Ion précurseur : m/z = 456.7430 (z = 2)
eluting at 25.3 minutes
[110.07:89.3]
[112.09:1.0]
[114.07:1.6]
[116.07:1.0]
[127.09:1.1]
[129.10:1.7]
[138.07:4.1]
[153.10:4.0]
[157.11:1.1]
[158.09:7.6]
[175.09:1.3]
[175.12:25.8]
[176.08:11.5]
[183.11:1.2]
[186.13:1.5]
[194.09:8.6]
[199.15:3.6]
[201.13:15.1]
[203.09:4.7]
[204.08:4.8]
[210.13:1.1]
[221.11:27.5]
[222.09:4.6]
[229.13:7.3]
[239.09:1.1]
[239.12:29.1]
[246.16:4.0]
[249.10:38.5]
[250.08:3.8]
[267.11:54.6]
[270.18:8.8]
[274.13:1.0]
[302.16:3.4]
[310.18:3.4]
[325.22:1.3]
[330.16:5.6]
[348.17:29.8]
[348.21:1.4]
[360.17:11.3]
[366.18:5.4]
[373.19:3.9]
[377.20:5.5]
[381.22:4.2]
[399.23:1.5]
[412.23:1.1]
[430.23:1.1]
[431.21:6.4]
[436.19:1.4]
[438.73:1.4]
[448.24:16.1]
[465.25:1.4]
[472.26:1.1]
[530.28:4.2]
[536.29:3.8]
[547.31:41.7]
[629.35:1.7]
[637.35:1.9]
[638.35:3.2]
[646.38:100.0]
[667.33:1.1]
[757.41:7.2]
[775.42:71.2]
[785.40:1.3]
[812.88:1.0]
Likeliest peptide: HEVVAMAR (high)
Modifications: none | Molecular formula: C38H65N13O11S | Calculated monoisotopic mass: 911.4647 Da | Precursor mass error: +7.4 ppm | Backbone bonds with an ion: 7 of 7 | Residues whose order the peaks leave open: none
Fragment assignments:
imm H: 110.07
imm R-NH3: 112.09
y_1-H2O: 157.11
y_1-NH3: 158.09
int AM-CO: 175.09
y_1: 175.12
int VV: 199.15
int AM: 203.09
y_2-NH3: 229.13
a_2: 239.12
y_2: 246.16
b_2-H2O: 249.10
b_2: 267.11
int VVA: 270.18
int AMA: 274.13
b_3-H2O: 348.17
y_3-NH3: 360.17
b_3: 366.18
int VAMA: 373.19
y_3: 377.20
int EVVA: 399.23
y_4-H2O: 430.23
y_4-NH3: 431.21
y_4: 448.24
b_4: 465.25
y_5-NH3: 530.28
b_5: 536.29
y_5: 547.31
y_6-NH3: 629.35
y_6: 646.38
b_6: 667.33
y_7-H2O: 757.41
y_7: 775.42

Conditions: Source species: Homo sapiens. Which fragmentation method? HCD.